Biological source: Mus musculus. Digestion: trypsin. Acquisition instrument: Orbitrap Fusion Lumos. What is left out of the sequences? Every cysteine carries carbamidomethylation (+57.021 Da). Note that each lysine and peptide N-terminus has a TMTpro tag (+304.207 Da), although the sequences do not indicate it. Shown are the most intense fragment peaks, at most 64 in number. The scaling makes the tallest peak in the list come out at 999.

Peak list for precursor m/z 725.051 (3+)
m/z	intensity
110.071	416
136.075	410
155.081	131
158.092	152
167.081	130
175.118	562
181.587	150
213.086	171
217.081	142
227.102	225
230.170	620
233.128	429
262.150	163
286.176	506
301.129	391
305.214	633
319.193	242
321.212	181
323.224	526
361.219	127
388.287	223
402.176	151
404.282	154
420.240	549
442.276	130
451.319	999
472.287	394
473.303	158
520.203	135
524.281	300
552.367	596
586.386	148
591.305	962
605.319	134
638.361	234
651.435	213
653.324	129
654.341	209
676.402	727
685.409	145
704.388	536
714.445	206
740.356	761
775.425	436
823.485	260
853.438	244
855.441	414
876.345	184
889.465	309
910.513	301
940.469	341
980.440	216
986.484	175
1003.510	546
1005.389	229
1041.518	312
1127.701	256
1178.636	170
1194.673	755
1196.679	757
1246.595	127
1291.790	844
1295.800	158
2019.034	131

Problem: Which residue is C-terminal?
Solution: Lysine (K).

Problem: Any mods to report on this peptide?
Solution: No reportable modification.

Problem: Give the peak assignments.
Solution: 451.319 is y1 +K, 552.367 is y2 +T, 651.435 is y3 +V, 823.485 is y5 +GD, 910.513 is y6 +S, 420.240 is b1 +D, 591.305 is b3 +GN, 704.388 is b4 +L, 775.425 is b5 +A, 889.465 is b6 +N, 1003.510 is b7 +N, 986.484 is b7-NH3, 1246.595 is b9-NH3, 520.203 is internal PYSGD, 136.075 is imm. Y, 305.214 is whole tag

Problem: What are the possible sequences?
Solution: DGNLANNPYSGDVTK, 0.99

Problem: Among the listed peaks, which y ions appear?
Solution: y1, y2, y3, y5 and y6.

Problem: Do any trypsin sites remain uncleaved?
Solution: There are none.